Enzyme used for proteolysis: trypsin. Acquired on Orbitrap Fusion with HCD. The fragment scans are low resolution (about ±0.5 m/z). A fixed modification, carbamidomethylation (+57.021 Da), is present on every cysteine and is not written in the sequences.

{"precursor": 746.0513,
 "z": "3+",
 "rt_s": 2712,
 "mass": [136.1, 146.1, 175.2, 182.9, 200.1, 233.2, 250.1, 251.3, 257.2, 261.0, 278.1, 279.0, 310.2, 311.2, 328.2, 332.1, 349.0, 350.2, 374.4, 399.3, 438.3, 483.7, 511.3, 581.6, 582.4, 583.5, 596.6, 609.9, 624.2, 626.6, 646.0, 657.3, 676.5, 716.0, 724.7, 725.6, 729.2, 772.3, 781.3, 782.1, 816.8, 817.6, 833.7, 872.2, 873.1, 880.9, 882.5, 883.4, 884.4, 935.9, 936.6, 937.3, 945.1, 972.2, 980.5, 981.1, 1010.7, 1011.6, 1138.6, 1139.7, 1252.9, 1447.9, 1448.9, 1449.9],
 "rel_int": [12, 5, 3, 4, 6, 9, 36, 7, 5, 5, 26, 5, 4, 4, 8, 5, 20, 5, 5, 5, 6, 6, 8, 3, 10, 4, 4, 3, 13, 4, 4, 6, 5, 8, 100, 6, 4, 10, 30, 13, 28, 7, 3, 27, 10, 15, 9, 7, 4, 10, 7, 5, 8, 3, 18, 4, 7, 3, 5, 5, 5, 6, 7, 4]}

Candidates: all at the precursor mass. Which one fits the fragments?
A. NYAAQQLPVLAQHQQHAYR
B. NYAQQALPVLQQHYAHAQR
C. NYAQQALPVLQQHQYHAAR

B, which is NYAQQALPVLQQHYAHAQR.

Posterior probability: 99%
Peak identities:
136.1 Imm-Y
175.2 y1
250.1 a2
261.0 b2-NH3
278.1 b2
349.0 b3
350.2 b3 isotope
374.4 y3
511.3 y4
582.4 y5
583.5 y5 isotope
626.6 y10++
724.7 y12++
781.3 y13++
816.8 y14++
872.2 y15-NH3++
880.9 y15++
882.5 y7
935.9 y16-NH3++ or y16-H2O++
980.5 y17++
1010.7 y8
1011.6 y8 isotope
1138.6 y9
1447.9 y12